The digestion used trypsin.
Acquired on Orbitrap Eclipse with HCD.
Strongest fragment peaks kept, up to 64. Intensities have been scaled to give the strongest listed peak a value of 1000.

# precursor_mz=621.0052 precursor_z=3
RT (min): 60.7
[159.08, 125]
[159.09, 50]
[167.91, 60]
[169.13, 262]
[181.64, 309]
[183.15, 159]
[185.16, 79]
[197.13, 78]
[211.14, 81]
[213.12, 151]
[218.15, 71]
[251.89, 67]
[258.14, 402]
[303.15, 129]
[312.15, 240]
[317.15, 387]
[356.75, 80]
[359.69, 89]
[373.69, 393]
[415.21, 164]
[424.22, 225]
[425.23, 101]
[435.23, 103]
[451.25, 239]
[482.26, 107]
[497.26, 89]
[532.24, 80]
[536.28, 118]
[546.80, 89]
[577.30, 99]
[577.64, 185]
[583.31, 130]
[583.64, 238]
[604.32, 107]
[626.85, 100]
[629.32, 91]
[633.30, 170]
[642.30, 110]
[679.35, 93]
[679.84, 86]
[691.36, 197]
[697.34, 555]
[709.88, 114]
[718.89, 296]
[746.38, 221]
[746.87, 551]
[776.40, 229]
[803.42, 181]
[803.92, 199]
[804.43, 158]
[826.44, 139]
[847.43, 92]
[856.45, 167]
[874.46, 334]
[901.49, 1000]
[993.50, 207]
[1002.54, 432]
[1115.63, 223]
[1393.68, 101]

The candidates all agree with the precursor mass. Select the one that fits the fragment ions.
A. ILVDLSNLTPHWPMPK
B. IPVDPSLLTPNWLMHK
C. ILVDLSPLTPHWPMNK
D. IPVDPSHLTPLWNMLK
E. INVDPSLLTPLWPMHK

The answer is D, IPVDPSHLTPLWNMLK.

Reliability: 99%
Fragment matches:
691.36	y5
804.43	y6
901.49	y7
451.25	y7++
1002.54	y8
1115.63	y9
626.85	y10++
718.89	y12++
776.40	y13++
874.46	y15++
583.31	y15+++
211.14	b2
746.38	b7
373.69	b7++
709.88	y12-H2O++
183.15	a2
312.15	PVD internal
435.23	PSHL internal
633.30	PVDPSH internal
159.09	imm W
583.64	y15+++ isotope